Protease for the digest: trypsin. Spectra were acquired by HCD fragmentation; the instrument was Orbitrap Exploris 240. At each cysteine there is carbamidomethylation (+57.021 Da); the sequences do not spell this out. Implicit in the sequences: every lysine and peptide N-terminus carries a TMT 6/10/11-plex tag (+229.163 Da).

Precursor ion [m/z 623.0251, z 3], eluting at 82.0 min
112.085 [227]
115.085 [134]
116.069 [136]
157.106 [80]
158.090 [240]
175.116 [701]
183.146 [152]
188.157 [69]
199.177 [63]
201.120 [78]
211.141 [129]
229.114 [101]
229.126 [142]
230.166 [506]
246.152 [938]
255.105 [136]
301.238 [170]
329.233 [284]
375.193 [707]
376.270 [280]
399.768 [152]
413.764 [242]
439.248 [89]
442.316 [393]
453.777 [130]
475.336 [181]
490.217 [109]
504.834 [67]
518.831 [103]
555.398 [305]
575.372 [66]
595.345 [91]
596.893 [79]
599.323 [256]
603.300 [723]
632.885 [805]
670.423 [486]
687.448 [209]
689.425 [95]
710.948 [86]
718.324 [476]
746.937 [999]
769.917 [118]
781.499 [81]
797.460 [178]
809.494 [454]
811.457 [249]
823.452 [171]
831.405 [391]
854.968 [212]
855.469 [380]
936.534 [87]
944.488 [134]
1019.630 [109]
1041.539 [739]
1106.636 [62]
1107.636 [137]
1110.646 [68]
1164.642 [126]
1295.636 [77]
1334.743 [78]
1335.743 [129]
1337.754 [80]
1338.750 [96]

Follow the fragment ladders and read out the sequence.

Neutral mass 1866.053 Da (precursor m/z 623.0251, 3+).

y ions in order from the C-terminus, measured from water plus a proton (19.018):
y1 175.116: +156.098 = R
y2 246.152: +71.036 = A
y3 375.193: +129.041 = E
y4 490.217: +115.024 = D
y5 603.300: +113.083 = L/I
y6 718.324: +115.024 = D
y7 831.405: +113.081 = L/I
y8 944.488: +113.083 = L/I
y9 1041.539: +97.051 = P
Delta (MH+ - last y): 825.52 = an unassigned stretch

Take a proton (1.007) as the start and read the b series from the N-terminus:
b1 329.233: +328.226 = V with the terminal +229.16
b2 442.316: +113.083 = L/I
b3 555.398: +113.082 = L/I
b4 670.423: +115.025 = D

Given the precursor mass, the b ion at 670.423 and the y ion at 1041.539 break bonds that are 156.11 apart: R

The match is VLLDRPLIDLDEAR (calculated mass 1866.078 Da). The ladders do not distinguish L from I.

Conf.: 0.99
Peak annotations:
mz,ion
112.085,immonium R-NH3
157.106,y1-H2O+
158.090,y1-NH3+
175.116,y1+
183.146,internal PL-CO
201.120,internal LD-CO
211.141,internal PL
229.114,internal LD
229.126,y2-NH3+
230.166,intact tag
246.152,y2+
301.238,a1+
329.233,b1+
375.193,y3+
413.764,b5++
439.248,internal PLID
442.316,b2+
453.777,b6-NH3++
490.217,y4+
518.831,b7++
555.398,b3+
575.372,b8++
599.323,y10++
603.300,y5+
632.885,b9++
670.423,b4+
689.425,b10++
718.324,y6+
746.937,b11++
769.917,y13++
809.494,b5-NH3+
811.457,b12++
831.405,y7+
944.488,y8+
1019.630,b7-NH3+
1041.539,y9+
1295.636,y11-NH3+